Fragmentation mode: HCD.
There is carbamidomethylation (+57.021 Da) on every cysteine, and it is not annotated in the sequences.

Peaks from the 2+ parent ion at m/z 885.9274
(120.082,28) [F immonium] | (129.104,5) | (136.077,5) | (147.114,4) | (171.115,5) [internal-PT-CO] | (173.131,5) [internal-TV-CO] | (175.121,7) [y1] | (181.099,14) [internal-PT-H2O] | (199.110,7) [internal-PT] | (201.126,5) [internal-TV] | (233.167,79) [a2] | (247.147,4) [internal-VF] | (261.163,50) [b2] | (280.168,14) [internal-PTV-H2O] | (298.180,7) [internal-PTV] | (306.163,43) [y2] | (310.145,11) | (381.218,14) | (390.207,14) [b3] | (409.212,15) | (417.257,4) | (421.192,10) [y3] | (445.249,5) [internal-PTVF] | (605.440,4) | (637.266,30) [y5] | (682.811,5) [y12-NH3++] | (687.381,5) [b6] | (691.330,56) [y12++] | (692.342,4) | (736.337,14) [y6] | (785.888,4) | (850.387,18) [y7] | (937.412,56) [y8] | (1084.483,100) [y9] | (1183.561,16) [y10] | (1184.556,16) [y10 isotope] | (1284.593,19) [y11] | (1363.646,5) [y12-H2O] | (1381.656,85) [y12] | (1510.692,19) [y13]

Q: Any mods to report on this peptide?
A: No.

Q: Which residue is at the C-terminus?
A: The residue is arginine (R).

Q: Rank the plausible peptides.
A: FIEPTVFSNVTDDMR (confident, 99%)

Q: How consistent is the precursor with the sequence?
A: That is an error of +6.1 ppm, since the calculated m/z is 885.9220.